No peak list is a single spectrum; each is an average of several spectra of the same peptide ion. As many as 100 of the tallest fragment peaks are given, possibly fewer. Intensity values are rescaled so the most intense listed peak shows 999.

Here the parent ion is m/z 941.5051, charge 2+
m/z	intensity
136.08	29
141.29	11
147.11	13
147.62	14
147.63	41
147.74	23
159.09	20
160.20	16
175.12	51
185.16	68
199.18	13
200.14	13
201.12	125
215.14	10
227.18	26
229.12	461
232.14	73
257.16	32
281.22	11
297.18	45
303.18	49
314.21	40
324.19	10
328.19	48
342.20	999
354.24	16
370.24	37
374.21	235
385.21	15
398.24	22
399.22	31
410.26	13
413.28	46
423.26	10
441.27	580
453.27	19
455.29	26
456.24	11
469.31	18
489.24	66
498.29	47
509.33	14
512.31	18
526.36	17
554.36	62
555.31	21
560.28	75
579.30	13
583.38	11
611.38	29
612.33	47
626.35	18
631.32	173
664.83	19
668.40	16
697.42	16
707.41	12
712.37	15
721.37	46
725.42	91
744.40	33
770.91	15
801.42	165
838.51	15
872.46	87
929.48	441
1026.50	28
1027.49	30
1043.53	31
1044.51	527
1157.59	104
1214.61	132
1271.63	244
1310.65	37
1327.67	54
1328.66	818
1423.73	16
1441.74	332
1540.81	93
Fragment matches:
- 175.12: y1+ +R
- 232.14: y2+ +G
- 303.18: y3+ +A
- 374.21: y4+ +A
- 489.24: y5+ +D
- 560.28: y6+ +A
- 631.32: y7+ +A
- 744.40: y8+ +I
- 801.42: y9+ +G
- 872.46: y10+ +A
- 929.48: y11+ +G
- 1044.51: y12+ +N[+0.9840]
- 1157.59: y13+ +I
- 579.30: y13++
- 1214.61: y14+ +G
- 1271.63: y15+ +G
- 1328.66: y16+ +G
- 664.83: y16++
- 1441.74: y17+ +I
- 721.37: y17++
- 1540.81: y18+ +V
- 770.91: y18++
- 229.12: b2+ +DL
- 342.20: b3+ +I
- 441.27: b4+ +V
- 554.36: b5+ +I
- 611.38: b6+ +G
- 668.40: b7+ +G
- 725.42: b8+ +G
- 838.51: b9+ +I
- 456.24: y11-H2O++
- 1026.50: y12-H2O+
- 1027.49: y12-NH3+
- 1310.65: y16-H2O+
- 1423.73: y17-H2O+
- 712.37: y17-H2O++
- 324.19: b3-H2O+
- 423.26: b4-H2O+
- 707.41: b8-H2O+
- 201.12: a2+
- 314.21: a3+
- 413.28: a4+
- 526.36: a5+
- 583.38: a6+
- 697.42: a8+
- 199.18: internal-LI-CO
- 227.18: internal-LI
Call: DLIVIGGGIN[+0.9840]GAGIAADAAGR - 99%
Mods: deamidation on N10 | Formula: C80H136N24O28 | Monoisotopic mass: 1880.9956 Da | Order taken from the database: D1-L2

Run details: The sample was prepared from Escherichia coli. Ions fragmented via HCD.